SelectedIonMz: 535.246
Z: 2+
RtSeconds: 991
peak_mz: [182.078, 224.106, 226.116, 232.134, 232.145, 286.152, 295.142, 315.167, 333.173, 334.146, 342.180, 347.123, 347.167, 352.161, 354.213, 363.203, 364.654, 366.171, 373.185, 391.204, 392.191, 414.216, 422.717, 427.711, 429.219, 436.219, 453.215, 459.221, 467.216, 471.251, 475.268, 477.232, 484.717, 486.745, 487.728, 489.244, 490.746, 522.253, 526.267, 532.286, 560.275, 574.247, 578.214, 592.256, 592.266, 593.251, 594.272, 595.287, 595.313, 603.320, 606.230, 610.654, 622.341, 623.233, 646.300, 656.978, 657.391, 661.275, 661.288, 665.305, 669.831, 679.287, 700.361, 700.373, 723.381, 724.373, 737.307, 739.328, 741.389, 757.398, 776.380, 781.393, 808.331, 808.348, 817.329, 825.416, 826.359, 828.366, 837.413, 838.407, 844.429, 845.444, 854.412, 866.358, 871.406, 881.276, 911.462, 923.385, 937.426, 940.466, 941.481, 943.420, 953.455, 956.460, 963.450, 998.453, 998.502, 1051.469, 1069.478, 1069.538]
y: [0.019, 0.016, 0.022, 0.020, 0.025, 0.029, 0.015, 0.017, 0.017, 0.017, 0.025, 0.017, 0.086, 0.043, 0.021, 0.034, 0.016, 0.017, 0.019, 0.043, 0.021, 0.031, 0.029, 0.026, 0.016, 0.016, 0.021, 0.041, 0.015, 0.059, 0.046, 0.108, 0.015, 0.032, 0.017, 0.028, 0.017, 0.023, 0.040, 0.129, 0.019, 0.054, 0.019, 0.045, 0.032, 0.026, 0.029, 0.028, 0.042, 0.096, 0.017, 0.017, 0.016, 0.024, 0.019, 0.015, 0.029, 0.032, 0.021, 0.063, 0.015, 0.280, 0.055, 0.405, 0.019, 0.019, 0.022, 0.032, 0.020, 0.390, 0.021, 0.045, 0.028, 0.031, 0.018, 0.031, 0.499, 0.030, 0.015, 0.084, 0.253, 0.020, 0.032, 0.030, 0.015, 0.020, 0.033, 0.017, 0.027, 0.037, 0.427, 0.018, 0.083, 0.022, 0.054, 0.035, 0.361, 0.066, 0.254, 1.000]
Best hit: DKFSDGSEGK
Estimated probability: 0.99
Modifications: none; Formula: C44H68N12O19; Calculated mass: 1068.4724 Da; Intensity explained: 24%; Backbone bonds with an ion: 7 of 9; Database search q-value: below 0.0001; Protein match: M13 family peptidase (D1632_14295, A0A3M7L7M8); Residues: 98-107; Order taken from the database: D1-K2, G6-S7
Fragment assignments:
226.116	b2-H2O
315.167	y3-H2O
333.173	y3
363.203	a3
373.185	b3-H2O
391.204	b3
459.221	y5-H2O
477.232	y5
574.247	y6-H2O
592.256	y6
593.251	b5
661.275	y7-H2O
679.287	y7
737.307	b7
808.348	y8-H2O
826.359	y8
866.358	b8
923.385	b9
937.426	y9-NH3
1069.478	prec

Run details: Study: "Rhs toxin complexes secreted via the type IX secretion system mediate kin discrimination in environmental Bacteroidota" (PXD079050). The sample material stems from Chryseobacterium nematophagum. Protease used: trypsin. Acquisition was done on timsTOF HT.